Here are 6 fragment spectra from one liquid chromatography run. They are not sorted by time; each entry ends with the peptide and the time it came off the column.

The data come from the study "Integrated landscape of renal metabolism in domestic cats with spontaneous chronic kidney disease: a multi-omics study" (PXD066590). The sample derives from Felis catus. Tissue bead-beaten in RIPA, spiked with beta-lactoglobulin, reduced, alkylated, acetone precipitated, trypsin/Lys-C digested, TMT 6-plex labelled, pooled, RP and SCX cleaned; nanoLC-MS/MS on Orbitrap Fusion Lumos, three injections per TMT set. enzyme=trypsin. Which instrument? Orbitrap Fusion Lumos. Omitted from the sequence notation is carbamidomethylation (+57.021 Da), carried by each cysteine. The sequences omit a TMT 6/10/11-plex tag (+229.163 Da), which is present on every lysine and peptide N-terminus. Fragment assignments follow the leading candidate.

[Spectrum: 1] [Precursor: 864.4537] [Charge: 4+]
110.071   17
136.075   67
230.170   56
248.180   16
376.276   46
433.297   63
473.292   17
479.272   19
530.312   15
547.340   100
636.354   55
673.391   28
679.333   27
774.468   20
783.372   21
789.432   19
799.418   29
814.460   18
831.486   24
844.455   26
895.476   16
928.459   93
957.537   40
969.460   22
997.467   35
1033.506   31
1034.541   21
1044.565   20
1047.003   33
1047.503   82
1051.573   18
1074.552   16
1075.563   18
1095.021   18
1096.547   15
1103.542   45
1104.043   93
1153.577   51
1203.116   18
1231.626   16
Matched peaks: 376.276: y1 +K, 433.297: y2 +G, 547.340: y3 +N, 774.468: y5 +NL, 831.486: y6 +G, 1051.573: y8 +GY, 473.292: b3 +SGV, 636.354: b4 +Y, 799.418: b5 +Y, 928.459: b6 +E, 1096.547: b8 +PA, 997.467: b16^2+, 1047.003: b17^2+ +V, 1103.542: b18^2+ +L, 530.312: y3-17, 814.460: y6-17, 1034.541: y8-17, 673.391: y11-17^2+, 1095.021: b18-17^2+, 110.071: Imm-H, 136.075: Imm-Y, 230.170: tag ion, 1047.503: b17^2+ M+1, 1104.043: b18^2+ M+1
Top candidate: SGVYYEPACTQTVNHGVLVVGYGNLNGK - 0.99
RT: 115.7 min

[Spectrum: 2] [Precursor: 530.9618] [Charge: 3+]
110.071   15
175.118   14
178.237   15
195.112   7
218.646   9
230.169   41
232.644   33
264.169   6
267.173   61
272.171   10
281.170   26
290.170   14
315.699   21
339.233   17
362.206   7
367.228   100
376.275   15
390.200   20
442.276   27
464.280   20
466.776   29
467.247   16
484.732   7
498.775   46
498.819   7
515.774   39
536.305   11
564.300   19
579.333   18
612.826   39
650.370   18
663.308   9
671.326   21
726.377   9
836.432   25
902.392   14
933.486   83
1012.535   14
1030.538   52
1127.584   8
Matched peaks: 175.118: y1 +R, 272.171: y2 +P, 442.276: y4 +AV, 579.333: y5 +H, 290.170: y5^2+, 650.370: y6 +A, 836.432: y8 +GE, 933.486: y9 +P, 467.247: y9^2+, 1030.538: y10 +P, 515.774: y10^2+, 1127.584: y11 +P, 564.300: y11^2+, 612.826: y12^2+ +P, 367.228: b1 +H, 464.280: b2 +P, 232.644: b2^2+, 281.170: b3^2+ +P, 1012.535: b8, 339.233: a1, 195.112: int. PP, 110.071: Imm-H, 230.169: tag ion
Top candidate: HPPPPGEAHAVPR - 0.99
RT: 18.2 min

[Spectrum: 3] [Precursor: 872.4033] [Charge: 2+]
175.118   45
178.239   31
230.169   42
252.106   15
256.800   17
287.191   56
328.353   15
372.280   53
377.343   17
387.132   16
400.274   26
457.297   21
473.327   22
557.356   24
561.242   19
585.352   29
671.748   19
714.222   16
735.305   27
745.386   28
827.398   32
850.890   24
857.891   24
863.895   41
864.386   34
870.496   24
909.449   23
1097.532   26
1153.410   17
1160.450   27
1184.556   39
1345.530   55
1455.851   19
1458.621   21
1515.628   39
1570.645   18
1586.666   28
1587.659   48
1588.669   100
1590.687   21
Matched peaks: 175.118: y1 +R, 561.242: y4 +PCE, 735.305: y6 +SS, 287.191: b1 +G, 400.274: b2 +I, 457.297: b3 +G, 585.352: b4 +Q, 745.386: b5 +C, 372.280: a2, 557.356: a4, 387.132: int. PCE, 230.169: tag ion
Top candidate: GIGQCYTSSPCER - 0.99
RT: 29.6 min

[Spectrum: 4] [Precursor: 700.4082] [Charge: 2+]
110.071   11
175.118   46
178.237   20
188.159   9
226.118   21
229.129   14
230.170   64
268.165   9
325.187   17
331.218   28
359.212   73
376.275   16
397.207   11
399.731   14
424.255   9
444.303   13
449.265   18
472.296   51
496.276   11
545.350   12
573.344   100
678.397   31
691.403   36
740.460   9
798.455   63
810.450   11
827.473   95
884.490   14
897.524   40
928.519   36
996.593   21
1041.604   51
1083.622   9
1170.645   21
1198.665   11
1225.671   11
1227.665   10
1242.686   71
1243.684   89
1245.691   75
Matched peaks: 175.118: y1 +R, 359.212: y3 +PS, 472.296: y4 +I, 897.524: y8, 449.265: y8^2+, 996.593: y9 +V, 1083.622: y10 +S, 928.519: b7, 1041.604: b8 +I, 1225.671: b10 +PS, 691.403: p-18^2+, 230.170: tag ion
Top candidate: SSVSPIQIPSR - 0.99
RT: 53.3 min

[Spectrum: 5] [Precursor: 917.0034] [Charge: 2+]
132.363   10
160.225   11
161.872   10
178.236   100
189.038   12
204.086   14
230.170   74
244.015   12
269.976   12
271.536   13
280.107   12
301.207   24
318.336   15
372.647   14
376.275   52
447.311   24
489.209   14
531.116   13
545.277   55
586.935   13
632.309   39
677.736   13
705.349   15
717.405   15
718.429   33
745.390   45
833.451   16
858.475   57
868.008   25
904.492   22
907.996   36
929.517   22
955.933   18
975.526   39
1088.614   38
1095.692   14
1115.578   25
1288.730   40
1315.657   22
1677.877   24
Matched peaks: 376.275: y1 +K, 447.311: y2 +A, 718.429: y5 +EAA, 833.451: y6 +D, 904.492: y7 +A, 975.526: y8 +A, 1088.614: y9 +L, 1288.730: y11 +SL, 301.207: b1 +A, 545.277: b3 +ED, 632.309: b4 +S, 745.390: b5 +L, 858.475: b6 +L, 929.517: b7 +A, 1115.578: b9 +AD, 1315.657: b11 +EA, 717.405: a5, 907.996: p-18^2+, 230.170: tag ion
Top candidate: AEDSLLAADEAAAK - 0.99
RT: 93.6 min

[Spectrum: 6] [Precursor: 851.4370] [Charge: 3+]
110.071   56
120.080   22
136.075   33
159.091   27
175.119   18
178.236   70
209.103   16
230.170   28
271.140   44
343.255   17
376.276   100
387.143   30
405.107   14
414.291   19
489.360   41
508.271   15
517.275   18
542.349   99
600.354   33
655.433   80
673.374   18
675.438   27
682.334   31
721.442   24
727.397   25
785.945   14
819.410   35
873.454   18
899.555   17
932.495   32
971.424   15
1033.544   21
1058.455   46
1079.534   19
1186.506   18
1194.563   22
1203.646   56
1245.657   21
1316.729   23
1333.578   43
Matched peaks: 376.276: y1 +K, 489.360: y2 +I, 675.438: y3 +W, 1079.534: y6 +CED, 1194.563: y7 +D, 343.255: b1 +I, 414.291: b2 +A, 542.349: b3 +Q, 655.433: b4 +I, 899.555: b6 +PF, 1245.657: b9 +CGE, 405.107: int. DCE, 120.080: Imm-F, 159.091: Imm-W, 230.170: tag ion
Top candidate: IAQIPFCGEIDCEDWIK - 0.99
RT: 151.0 min